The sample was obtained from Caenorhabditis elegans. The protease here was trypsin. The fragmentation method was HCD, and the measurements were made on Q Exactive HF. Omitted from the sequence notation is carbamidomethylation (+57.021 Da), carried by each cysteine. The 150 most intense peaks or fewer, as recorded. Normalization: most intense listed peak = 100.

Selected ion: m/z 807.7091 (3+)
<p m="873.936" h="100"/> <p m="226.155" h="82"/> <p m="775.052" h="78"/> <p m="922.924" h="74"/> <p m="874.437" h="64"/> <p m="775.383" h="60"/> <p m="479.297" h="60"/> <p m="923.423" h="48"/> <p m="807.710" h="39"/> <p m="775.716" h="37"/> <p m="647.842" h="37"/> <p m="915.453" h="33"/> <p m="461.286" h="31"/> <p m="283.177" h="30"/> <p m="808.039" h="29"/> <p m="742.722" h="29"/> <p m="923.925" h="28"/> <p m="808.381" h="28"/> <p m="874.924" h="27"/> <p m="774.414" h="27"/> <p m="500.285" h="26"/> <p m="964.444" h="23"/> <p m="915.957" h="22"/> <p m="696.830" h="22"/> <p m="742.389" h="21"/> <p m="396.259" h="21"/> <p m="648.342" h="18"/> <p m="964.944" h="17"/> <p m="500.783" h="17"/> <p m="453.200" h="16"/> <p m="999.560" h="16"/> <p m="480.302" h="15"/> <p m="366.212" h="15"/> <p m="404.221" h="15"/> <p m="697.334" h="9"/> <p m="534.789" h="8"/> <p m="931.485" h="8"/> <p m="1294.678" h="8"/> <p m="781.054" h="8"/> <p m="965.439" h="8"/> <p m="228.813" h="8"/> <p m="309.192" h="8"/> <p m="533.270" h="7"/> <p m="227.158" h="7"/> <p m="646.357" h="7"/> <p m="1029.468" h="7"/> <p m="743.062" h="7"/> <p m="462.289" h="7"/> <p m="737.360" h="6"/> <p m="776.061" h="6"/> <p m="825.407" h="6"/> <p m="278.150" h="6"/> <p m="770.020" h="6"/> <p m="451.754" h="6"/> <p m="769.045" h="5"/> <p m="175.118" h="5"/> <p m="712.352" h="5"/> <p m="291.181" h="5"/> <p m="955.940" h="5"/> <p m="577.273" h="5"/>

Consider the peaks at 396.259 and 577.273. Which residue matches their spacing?
Gap of 181.014 observed, consistent with residue mass 181.014 for threonine (T) with phosphorylation.

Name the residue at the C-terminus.
It is arginine (R).

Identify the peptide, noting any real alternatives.
IGPKT(ph)PPEEPES(ph)PKQIEQTR
Confidence: very high, 99%
Competing matches: none in contention

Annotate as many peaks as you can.
175.118 -> y1+; 226.155 -> internal PK; 227.158 -> internal PK M+1; 283.177 -> internal GPK; 396.259 -> b4+; 404.221 -> y3+; 451.754 -> y7++; 453.200 -> internal PPEE; 479.297 -> b5-H3PO4+; 480.302 -> b5-H3PO4+ M+1; 500.285 -> y8++; 500.783 -> y8++ M+1; 533.270 -> y4+; 534.789 -> y9-H3PO4++; 577.273 -> b5+; 646.357 -> y5+; 647.842 -> y11-H3PO4++; 648.342 -> y11-H3PO4++ M+1; 696.830 -> y11++; 697.334 -> y11++ M+1; 712.352 -> y12-H3PO4++; 774.414 -> y6+; 775.052 -> parent-H3PO4+++; 775.383 -> parent-H3PO4+++ M+1; 775.716 -> parent-H3PO4+++ M+2; 807.710 -> parent+++; 808.039 -> parent+++ M+1; 825.407 -> y14-H3PO4++; 873.936 -> y15-H3PO4++; 874.437 -> y15-H3PO4++ M+1; 922.924 -> y15++; 923.423 -> y15++ M+1; 923.925 -> y15++ M+2; 931.485 -> b9-H3PO4+; 964.444 -> y16-H3PO4++; 964.944 -> y16-H3PO4++ M+1; 965.439 -> y16-H3PO4++ M+2; 999.560 -> y8+; 1029.468 -> b9+; 1294.678 -> y11-H3PO4+

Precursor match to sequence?
Using the theoretical m/z of 807.7081, one obtains an error of +1.2 ppm.